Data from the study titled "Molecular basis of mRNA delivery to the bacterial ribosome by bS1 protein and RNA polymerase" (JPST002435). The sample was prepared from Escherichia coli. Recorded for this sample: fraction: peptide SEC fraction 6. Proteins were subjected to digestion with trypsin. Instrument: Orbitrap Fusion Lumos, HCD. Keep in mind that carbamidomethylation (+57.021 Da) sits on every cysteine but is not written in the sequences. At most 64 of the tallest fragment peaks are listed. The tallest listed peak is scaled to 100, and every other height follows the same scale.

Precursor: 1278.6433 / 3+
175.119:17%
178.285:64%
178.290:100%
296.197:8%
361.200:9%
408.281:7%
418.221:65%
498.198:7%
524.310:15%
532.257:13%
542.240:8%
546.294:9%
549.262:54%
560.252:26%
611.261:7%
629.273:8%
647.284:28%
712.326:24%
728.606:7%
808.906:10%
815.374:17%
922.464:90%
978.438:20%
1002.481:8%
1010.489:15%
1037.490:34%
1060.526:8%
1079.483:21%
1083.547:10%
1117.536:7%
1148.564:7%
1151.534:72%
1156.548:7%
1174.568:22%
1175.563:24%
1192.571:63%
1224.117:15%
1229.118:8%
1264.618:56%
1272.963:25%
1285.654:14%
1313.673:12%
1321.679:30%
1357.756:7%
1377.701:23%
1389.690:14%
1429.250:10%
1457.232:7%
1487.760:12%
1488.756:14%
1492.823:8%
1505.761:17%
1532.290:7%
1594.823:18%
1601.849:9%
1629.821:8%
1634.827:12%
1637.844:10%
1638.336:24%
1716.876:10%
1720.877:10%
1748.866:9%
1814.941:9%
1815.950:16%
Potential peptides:
1. TACGGISPAYTLPVVLDVGTNNQQLLNDPLYMGWR	0.99
PTMs: only the fixed ones
Elemental formula: C170H265N45O52S2
Calculated mass: 3832.8917 Da
Cleavages seen: 20 of 34
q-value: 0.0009
Taxon: Escherichia coli
Neutral mass: 3832.908 Da
Marked peaks: 175.119 y(1) +R, 361.200 y(2) +W, 418.221 y(3) +G, 549.262 y(4) +M, 712.326 y(5) +Y, 922.464 y(7) +PL, 1037.490 y(8) +D, 1151.534 y(9) +N, 1264.618 y(10) +L, 1377.701 y(11) +L, 1505.761 y(12) +Q, 1010.489 y(17)++, 1117.536 y(19)++ +DV, 1321.679 y(23)++, 1637.844 y(29)++, 560.252 b(6), 647.284 b(7) +S, 815.374 b(9) +PA, 978.438 b(10) +Y, 1079.483 b(11) +T, 1192.571 b(12) +L, 1487.760 b(15) +PVV, 1814.941 b(18) +LDV, 808.906 y(13)-NH3++, 542.240 b(6)-H2O, 629.273 b(7)-H2O, 1174.568 b(12)-H2O, 532.257 a(6), 1272.963 prec-NH3+++, 296.197 internal PVV, 524.310 internal PVVLD, 546.294 internal PAYTL, 1175.563 b(12)-H2O iso1, 1488.756 b(15) iso1, 1638.336 y(29)++ iso1, 1815.950 b(18) iso1